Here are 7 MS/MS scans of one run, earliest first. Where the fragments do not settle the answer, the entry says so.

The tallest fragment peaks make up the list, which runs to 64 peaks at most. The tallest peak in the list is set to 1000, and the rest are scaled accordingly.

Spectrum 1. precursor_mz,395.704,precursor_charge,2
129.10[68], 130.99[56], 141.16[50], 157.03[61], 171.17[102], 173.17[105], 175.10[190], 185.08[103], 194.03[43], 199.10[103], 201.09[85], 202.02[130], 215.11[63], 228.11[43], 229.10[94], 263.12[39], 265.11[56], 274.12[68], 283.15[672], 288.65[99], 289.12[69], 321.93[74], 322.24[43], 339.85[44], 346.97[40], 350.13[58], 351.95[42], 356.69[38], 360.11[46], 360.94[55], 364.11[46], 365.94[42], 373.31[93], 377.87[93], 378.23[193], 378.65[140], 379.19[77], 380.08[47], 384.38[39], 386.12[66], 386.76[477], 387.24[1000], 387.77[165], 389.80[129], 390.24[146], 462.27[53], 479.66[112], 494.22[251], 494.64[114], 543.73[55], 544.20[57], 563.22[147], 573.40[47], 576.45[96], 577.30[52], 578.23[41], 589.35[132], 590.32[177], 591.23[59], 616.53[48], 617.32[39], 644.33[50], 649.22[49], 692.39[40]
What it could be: no peptide assigned

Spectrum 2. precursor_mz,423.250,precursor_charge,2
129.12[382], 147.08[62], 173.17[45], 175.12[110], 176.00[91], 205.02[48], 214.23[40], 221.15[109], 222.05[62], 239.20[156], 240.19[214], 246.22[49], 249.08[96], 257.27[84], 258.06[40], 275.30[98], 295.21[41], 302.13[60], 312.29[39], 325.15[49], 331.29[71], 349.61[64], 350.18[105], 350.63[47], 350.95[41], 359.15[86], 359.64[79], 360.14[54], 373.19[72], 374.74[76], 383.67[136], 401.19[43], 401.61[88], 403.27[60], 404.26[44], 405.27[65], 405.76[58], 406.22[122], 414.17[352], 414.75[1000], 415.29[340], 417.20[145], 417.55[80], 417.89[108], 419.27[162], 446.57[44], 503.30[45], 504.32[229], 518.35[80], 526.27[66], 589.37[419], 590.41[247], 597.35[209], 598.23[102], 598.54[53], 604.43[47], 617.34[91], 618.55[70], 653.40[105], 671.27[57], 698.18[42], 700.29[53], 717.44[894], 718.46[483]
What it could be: no confident match

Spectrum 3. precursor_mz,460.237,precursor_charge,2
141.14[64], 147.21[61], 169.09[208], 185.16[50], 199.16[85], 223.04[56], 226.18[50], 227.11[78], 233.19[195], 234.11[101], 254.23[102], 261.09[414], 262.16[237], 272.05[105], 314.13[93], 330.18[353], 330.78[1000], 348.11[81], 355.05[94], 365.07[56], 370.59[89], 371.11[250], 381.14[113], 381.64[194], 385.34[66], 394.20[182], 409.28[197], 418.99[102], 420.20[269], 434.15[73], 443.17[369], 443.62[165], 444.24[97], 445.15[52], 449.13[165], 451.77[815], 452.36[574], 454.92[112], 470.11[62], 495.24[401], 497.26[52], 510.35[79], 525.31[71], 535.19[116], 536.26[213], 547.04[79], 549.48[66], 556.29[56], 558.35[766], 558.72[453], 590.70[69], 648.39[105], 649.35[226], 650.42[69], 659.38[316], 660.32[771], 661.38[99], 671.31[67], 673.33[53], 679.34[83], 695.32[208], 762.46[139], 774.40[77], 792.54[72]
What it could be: no peptide assigned

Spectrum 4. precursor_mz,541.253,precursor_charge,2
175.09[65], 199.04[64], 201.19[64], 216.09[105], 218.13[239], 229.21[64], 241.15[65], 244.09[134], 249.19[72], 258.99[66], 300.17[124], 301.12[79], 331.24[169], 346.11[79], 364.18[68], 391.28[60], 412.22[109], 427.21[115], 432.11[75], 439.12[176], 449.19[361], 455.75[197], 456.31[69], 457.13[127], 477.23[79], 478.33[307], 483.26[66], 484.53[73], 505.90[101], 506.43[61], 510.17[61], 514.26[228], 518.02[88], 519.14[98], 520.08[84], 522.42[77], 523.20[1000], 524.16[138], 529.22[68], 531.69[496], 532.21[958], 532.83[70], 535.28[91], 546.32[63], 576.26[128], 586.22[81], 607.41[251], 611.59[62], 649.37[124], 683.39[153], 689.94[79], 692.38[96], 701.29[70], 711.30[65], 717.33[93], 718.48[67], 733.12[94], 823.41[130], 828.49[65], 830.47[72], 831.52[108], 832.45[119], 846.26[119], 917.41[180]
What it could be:
- EESEEFIAK - 98%
Protein: arginine--tRNA ligase (AB1Y20_010205, A0AB34K6G7); Protein positions: 477-485; Protein's organism: Prymnesium parvum
Peak annotations: {"y2-NH3": 201.19, "y2": 218.13, "b2-H2O": 241.15, "b2": 258.99, "y3": 331.24, "b3": 346.11, "y7++": 412.22, "b4-H2O": 457.13, "y4": 478.33, "precursor-H2O++": 532.21, "a5": 576.26, "b5-H2O": 586.22, "y5": 607.41, "y7": 823.41, "b7-H2O": 846.26, "b8-H2O": 917.41}

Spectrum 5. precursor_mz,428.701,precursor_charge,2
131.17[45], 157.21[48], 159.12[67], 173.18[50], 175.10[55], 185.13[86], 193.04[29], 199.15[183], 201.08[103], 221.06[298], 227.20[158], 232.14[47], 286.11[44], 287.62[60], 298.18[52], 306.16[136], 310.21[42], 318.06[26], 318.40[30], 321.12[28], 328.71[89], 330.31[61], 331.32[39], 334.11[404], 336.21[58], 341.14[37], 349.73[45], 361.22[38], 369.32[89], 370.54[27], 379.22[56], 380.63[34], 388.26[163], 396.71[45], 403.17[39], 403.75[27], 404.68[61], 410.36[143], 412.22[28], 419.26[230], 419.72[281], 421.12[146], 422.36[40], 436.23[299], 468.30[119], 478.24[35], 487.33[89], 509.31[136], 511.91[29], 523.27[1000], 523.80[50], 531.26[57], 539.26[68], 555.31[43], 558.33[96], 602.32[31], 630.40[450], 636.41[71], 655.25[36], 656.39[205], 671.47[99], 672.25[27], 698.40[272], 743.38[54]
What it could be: unidentified

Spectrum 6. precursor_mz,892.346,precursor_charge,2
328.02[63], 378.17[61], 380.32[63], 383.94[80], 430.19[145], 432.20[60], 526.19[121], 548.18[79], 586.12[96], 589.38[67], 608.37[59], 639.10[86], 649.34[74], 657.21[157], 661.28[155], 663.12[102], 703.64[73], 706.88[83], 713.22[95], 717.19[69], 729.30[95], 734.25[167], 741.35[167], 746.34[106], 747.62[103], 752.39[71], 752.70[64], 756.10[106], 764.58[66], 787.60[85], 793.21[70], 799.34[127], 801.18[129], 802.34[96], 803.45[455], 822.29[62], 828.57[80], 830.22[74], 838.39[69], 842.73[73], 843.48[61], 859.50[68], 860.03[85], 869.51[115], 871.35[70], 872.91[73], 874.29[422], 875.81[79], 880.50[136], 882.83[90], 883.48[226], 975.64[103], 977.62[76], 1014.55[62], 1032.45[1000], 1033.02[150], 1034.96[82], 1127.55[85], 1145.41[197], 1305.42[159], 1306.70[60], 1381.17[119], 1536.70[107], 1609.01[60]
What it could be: no peptide assigned

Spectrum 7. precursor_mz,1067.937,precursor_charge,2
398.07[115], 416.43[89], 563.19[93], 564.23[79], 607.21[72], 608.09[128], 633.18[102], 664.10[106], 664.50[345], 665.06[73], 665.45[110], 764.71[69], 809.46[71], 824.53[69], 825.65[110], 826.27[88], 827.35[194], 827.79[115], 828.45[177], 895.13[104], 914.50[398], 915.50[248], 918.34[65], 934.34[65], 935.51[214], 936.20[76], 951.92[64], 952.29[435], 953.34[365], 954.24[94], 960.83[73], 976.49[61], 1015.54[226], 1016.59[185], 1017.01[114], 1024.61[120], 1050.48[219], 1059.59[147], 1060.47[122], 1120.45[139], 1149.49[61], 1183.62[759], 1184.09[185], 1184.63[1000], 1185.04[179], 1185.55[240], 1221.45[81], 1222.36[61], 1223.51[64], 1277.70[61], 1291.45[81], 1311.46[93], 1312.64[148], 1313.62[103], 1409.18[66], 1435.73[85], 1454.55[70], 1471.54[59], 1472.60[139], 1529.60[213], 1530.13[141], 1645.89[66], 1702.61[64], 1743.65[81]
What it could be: no confident match

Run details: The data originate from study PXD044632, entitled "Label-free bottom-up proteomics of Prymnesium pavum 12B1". The sample was sourced from Prymnesium parvum. Recorded for this sample: strain: 12B1; material: lyophilized cell pellet; extract: tryptic peptides (urea/SDS lysate). Protease used: trypsin. The fragmentation method was CID, and the measurements were made on Orbitrap Fusion. The fragment scans are low resolution (about ±0.5 m/z).